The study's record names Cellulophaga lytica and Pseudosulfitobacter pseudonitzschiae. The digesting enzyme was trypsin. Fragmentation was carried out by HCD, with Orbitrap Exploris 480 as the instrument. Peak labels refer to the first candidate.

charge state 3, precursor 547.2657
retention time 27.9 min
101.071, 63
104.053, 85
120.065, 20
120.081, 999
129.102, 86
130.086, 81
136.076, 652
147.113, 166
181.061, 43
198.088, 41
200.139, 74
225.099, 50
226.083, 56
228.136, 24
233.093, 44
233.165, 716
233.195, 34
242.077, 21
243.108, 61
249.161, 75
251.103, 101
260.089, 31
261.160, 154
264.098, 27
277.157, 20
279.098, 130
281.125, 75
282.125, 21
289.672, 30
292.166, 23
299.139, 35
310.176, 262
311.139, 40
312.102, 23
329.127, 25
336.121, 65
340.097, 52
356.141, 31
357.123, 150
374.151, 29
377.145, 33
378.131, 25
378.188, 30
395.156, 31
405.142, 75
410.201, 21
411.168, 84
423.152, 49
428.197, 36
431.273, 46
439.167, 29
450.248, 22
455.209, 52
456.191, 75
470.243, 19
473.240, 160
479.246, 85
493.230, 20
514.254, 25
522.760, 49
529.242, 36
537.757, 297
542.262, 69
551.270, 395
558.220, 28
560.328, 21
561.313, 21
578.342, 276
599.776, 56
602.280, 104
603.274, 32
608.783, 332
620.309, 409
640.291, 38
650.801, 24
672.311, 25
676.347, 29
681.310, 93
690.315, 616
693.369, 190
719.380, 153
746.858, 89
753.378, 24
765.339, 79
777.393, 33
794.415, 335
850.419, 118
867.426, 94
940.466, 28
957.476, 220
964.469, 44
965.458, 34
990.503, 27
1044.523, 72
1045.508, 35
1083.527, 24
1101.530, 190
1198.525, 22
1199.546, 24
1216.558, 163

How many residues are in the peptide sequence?
13 amino acid residues.

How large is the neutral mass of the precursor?
That works out to 1638.775 Da: (m/z − 1.00728) × 3.

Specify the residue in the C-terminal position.
Lysine (K)

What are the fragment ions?
y1 (147.11), y3 (431.27), y4 (578.34), y4++ (289.67), y5 (693.37), y6 (794.42), y7 (957.48), y7++ (479.25), y8++ (522.76), y9 (1101.53), y9++ (551.27), y10 (1216.56), y10++ (608.78), y11++ (690.32), y12++ (746.86), b2 (261.16), y1-H2O (129.10), y1-NH3 (130.09), y4-H2O (560.33), y4-NH3 (561.31), y5-NH3 (676.35), y6-NH3 (777.39), y7-H2O++ (470.24), y9-H2O (1083.53), y9-H2O++ (542.26), y10-H2O++ (599.78), y11-H2O++ (681.31), a2 (233.17), SY-H2O internal (233.09), DGS-H2O internal (242.08), LY-CO internal (249.16), SY internal (251.10), DGS internal (260.09), LY internal (277.16), YD internal (279.10), YDG internal (336.12), YDGS internal (423.15), imm. Q (101.07), imm. F (120.08), imm. Y (136.08)

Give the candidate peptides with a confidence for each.
FLYDGSYTDFRQK (prob. 99%)
Likely interfering peptide: QNMVFYYK [z=2] - b2 (243.11), y2 (310.18), b3 (374.15), y3 (473.24), y4 (620.31), y5 (719.38), y6 (850.42)